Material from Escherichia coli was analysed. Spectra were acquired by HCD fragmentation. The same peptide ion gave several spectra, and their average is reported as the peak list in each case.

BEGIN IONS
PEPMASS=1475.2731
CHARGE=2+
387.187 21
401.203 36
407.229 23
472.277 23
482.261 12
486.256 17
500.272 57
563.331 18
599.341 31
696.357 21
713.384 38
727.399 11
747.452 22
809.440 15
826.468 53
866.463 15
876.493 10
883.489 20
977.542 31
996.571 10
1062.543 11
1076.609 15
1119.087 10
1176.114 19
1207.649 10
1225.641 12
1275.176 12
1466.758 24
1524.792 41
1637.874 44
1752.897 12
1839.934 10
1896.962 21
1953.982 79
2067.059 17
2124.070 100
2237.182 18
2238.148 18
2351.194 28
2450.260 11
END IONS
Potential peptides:
1) AITDVVNIGIGGSDLGPYMVTEALRPYK (0.99)
Modified residues: none | Elemental formula: C132H213N33O41S | Calculated mass: 2948.5317 Da | Species: Escherichia coli | Residues whose order the peaks leave open: A1-D4, G16-Y18, A23-L24, P26-K28
Marked peaks: 407.229: y3 +PYK, 563.331: y4 +R, 747.452: y6 +AL, 876.493: y7 +E, 977.542: y8 +T, 1076.609: y9 +V, 1207.649: y10 +M, 1524.792: y13 +GPY, 1637.874: y14 +L, 1752.897: y15 +D, 1839.934: y16 +S, 1896.962: y17 +G, 1953.982: y18 +G, 2067.059: y19 +I, 2124.070: y20 +G, 1062.543: y20^2+, 2237.182: y21 +I, 1119.087: y21^2+, 2351.194: y22 +N, 1176.114: y22^2+, 2450.260: y23 +V, 1225.641: y23^2+, 1275.176: y24^2+ +V, 401.203: b4, 500.272: b5 +V, 599.341: b6 +V, 713.384: b7 +N, 826.468: b8 +I, 883.489: b9 +G, 996.571: b10 +I, 482.261: b5-H2O, 696.357: b7-NH3, 809.440: b8-NH3, 866.463: b9-NH3, 472.277: a5, 1466.758: p-NH3^2+